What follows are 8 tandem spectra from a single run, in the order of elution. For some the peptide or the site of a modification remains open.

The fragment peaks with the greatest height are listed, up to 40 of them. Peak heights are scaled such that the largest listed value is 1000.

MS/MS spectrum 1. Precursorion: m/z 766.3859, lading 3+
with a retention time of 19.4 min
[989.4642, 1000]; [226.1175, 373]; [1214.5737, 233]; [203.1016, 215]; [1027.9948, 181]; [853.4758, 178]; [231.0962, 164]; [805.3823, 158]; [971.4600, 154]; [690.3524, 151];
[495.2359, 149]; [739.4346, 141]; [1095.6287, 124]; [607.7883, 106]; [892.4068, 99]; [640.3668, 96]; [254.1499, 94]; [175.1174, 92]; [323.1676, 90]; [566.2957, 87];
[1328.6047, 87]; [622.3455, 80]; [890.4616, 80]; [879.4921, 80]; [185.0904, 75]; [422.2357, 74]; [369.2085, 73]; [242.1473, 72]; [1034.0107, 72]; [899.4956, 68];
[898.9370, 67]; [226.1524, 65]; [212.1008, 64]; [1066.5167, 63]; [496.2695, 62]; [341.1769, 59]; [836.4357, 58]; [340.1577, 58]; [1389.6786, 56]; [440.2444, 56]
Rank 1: TEPGVSVSLVNPQPSN[Deamidated]GHFTTK
Confidence: good, 90%
Calculated mass: 2296.1335 Da
Intensity explained: 68%
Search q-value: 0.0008
Protein match: Leucine--tRNA ligase, cytoplasmic (LARS1, A0A8C0QPR1)
Position in protein: 1063-1084
Organism: Canis lupus
Annotated peaks:
mz,ion
185.0904,PS internal
203.1016,a2
212.1008,NP internal
226.1175,PQ internal
231.0962,b2
254.1499,PGV internal
323.1676,PQP internal
340.1577,NPQ internal
341.1769,PGVS internal
440.2444,PGVSV internal
495.2359,y9²⁺
496.2695,y4
607.7883,y11²⁺
690.3524,y6
805.3823,y7
892.4068,y8
898.9370,y17-NH3²⁺
971.4600,y9-H2O
989.4642,y9
1034.0107,y20²⁺
1214.5737,y11
1328.6047,y12

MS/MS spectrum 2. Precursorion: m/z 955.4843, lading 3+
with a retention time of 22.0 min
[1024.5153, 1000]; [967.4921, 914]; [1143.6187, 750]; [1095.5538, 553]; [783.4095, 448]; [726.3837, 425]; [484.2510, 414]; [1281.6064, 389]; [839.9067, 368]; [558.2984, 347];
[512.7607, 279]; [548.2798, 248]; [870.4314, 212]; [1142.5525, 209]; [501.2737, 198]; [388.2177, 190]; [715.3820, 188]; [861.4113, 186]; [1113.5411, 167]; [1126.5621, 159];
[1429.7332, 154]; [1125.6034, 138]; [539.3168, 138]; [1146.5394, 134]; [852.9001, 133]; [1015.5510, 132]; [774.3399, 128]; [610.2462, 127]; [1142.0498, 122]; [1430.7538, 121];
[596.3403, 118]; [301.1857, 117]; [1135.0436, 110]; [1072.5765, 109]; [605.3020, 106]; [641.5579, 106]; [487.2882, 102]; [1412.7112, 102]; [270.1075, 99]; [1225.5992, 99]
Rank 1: GLTGPIGPPGPAGAPGDK[Carbamyl]GEAGPSGPAGPTGAR
Confidence: tentative, 40%
Annotated peaks:
mz,ion
270.1075,PGD internal
484.2510,y11²⁺
501.2737,y5
512.7607,y12²⁺
539.3168,b6
548.2798,y13²⁺
558.2984,y6
596.3403,b7
726.3837,y8
783.4095,y9
852.9001,y19-NH3²⁺
861.4113,y19²⁺
870.4314,y10
967.4921,y11
1015.5510,b12
1024.5153,y12
1072.5765,b13
1095.5538,y13
1125.6034,b14-H2O
1135.0436,y26²⁺
1143.6187,b14
1281.6064,y15
1412.7112,b17

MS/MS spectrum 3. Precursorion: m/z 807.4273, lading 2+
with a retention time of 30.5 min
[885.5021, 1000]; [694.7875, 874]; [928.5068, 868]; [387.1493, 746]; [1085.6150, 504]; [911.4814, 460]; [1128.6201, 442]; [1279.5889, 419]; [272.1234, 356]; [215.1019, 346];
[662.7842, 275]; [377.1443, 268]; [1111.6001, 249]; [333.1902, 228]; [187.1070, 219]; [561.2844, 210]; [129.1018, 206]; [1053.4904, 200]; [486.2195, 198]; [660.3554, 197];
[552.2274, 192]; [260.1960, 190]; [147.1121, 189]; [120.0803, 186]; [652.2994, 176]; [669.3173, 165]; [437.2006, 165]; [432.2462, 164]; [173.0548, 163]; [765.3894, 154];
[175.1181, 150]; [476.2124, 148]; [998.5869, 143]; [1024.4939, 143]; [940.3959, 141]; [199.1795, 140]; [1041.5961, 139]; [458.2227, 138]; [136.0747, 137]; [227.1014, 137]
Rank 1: GDVDVSLPK[Carbamyl]VEGDLK
Confidence: good, 90%
Calculated mass: 1612.8308 Da
Intensity explained: 49%
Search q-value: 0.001
Protein match: AHNAK nucleoprotein (AHNAK, A0A8C0MJ24)
Organism: Canis lupus
Annotated peaks:
mz,ion
129.1018,y1-H2O
147.1121,y1
173.0548,b2
187.1070,VS internal
215.1019,DV internal
260.1960,y2
272.1234,b3
387.1493,b4
432.2462,y4
458.2227,a5
486.2195,b5
561.2844,y5
660.3554,y6
669.3173,b13-NH3²⁺
911.4814,y8-NH3
928.5068,y8
1041.5961,y9
1111.6001,y10-NH3
1128.6201,y10

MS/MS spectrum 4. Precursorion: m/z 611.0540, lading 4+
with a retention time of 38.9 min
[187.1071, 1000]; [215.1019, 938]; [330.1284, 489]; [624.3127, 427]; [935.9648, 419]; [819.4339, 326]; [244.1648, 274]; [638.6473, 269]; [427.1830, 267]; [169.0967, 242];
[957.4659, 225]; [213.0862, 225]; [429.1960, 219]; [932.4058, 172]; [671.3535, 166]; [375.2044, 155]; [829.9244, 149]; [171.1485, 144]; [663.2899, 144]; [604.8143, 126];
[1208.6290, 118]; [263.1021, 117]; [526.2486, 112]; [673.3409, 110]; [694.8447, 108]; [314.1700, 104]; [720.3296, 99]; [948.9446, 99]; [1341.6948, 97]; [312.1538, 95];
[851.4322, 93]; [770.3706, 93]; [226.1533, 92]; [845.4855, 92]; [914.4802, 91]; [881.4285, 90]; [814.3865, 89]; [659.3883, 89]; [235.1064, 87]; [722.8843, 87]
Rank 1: none found

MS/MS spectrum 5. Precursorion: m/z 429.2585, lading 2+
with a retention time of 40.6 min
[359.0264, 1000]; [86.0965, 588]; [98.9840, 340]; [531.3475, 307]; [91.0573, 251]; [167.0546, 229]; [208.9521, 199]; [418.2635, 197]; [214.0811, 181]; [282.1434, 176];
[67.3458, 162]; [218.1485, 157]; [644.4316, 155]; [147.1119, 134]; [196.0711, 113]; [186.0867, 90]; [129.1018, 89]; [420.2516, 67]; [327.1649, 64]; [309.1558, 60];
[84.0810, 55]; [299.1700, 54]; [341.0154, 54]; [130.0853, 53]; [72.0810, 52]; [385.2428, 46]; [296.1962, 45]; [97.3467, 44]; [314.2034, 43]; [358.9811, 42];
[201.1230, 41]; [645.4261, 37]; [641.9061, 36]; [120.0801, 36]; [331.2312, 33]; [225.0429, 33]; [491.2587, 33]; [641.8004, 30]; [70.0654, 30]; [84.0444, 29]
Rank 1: [Formyl]-NALLSLAK
Confidence: good, 85%
Calculated mass: 856.5018 Da
Intensity explained: 47%
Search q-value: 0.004
Annotated peaks:
mz,ion
84.0810,Imm-K-NH3
86.0965,Imm-L/I
129.1018,y1-H2O
130.0853,y1-NH3
147.1119,y1
186.0867,a2
196.0711,b2-H2O
201.1230,y2-NH3
214.0811,b2
218.1485,y2
299.1700,a3
309.1558,b3-H2O
314.2034,y3-NH3
327.1649,b3
331.2312,y3
385.2428,ALLS internal
418.2635,y4
420.2516,precursor-H2O²⁺
531.3475,y5
644.4316,y6

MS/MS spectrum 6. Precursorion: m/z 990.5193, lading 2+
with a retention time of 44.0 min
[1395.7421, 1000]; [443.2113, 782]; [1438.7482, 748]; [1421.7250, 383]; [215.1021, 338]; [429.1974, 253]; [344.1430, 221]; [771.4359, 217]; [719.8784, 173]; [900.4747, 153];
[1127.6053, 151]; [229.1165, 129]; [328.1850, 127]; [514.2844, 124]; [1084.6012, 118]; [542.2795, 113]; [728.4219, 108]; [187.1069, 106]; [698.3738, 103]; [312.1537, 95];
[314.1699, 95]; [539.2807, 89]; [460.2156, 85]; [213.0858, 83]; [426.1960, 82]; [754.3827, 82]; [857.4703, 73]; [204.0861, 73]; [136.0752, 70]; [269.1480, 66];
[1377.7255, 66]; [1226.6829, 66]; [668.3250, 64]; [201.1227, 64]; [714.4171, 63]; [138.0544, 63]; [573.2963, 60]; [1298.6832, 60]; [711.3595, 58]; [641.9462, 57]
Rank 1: VDIDVPDVNIEGPDAK[Carbamyl]LK
Confidence: fair, 75%
Close rivals: VDIDVPDVNIEGPDAKLK[Carbamyl] (speculative, 15%)
Protein match: AHNAK nucleoprotein (AHNAK, A0A8C0MJ24)
Organism: Canis lupus
Annotated peaks for the first candidate:
mz,ion
187.1069,a2
201.1227,DI-CO internal
213.0858,PD internal
215.1021,b2
229.1165,DI internal
312.1537,DVP internal
328.1850,b3
344.1430,DID internal
426.1960,PDVN internal
443.2113,b4
514.2844,a5
539.2807,PDVNI internal
542.2795,b5
668.3250,PDVNIE internal
711.3595,y13-NH3²⁺
714.4171,y6
719.8784,y13²⁺
771.4359,y7
900.4747,y8
1127.6053,y10
1226.6829,y11
1421.7250,y13-NH3
1438.7482,y13

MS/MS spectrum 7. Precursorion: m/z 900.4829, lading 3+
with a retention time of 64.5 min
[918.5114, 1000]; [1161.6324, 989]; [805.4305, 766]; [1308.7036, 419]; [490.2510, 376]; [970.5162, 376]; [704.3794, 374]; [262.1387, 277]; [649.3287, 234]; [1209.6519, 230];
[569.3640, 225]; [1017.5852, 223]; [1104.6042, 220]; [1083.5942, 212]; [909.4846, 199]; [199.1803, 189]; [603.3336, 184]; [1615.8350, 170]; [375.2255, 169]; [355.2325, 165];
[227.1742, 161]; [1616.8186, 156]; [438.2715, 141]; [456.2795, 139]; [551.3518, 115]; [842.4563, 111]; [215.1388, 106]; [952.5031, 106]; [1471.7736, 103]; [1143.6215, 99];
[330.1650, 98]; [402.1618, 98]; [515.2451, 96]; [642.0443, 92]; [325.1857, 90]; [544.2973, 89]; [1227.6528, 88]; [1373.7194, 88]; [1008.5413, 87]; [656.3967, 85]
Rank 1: ILQTLSGEQIGSYFGSVLTTIDIDK selected as M+1
Confidence: firm, 99%
Calculated mass: 2697.4113 Da
Intensity explained: 89%
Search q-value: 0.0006
Protein match: Integrin alpha-1 (ITGA1, A0A8C0R9C3)
Position in protein: 505-529
Organism: Canis lupus
Annotated peaks:
mz,ion
199.1803,a2
215.1388,TL internal
227.1742,b2
262.1387,y2
330.1650,TID internal
355.2325,b3
375.2255,y3
402.1618,SGEQ internal
438.2715,b4-H2O
456.2795,b4
490.2510,y4
544.2973,y10-NH3²⁺
551.3518,b5-H2O
569.3640,b5
603.3336,y5
656.3967,b6
704.3794,y6
805.4305,y7
842.4563,b8
918.5114,y8
952.5031,b9-H2O
970.5162,b9
1017.5852,y9
1083.5942,b10
1104.6042,y10
1143.6215,y11-H2O
1161.6324,y11
1209.6519,b12-H2O
1227.6528,b12
1308.7036,y12
1471.7736,y13
1615.8350,y15

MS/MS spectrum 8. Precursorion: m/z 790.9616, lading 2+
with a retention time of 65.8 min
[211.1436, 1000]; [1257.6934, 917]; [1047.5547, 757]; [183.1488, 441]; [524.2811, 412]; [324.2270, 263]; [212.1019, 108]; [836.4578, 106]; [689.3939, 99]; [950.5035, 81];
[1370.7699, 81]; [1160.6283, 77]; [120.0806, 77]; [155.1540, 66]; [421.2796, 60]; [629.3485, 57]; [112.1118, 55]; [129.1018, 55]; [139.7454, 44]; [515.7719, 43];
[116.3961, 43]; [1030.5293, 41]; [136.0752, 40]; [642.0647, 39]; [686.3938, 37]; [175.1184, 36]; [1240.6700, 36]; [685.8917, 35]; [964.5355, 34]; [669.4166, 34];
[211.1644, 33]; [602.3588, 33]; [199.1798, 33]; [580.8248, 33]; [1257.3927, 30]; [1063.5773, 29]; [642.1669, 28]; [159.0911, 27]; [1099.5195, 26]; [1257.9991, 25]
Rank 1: [Delta:H(2)C(2)]-IALPLPNFSSLNLR
Confidence: good, 85%
Calculated mass: 1579.9086 Da
Intensity explained: 89%
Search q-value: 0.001
Annotated peaks:
mz,ion
112.1118,a1
120.0806,Imm-F
175.1184,y1
183.1488,a2
211.1436,b2
212.1019,PN internal
324.2270,b3
421.2796,b4
515.7719,y9-NH3²⁺
524.2811,y9²⁺
580.8248,y10²⁺
602.3588,y5
629.3485,y11²⁺
685.8917,y12²⁺
686.3938,y12²⁺ 13C
689.3939,y6
836.4578,y7
950.5035,y8
1030.5293,y9-NH3
1047.5547,y9
1160.6283,y10
1240.6700,y11-NH3
1257.6934,y11
1370.7699,y12

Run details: Taxon: Canis lupus lupus. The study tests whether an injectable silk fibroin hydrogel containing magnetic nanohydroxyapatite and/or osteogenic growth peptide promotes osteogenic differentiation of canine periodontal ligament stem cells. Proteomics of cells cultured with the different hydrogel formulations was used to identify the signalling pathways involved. Experimental condition: material: periodontal ligament stem cells. Peptides were generated by digestion with trypsin. Mass spectrometer used: Q Exactive.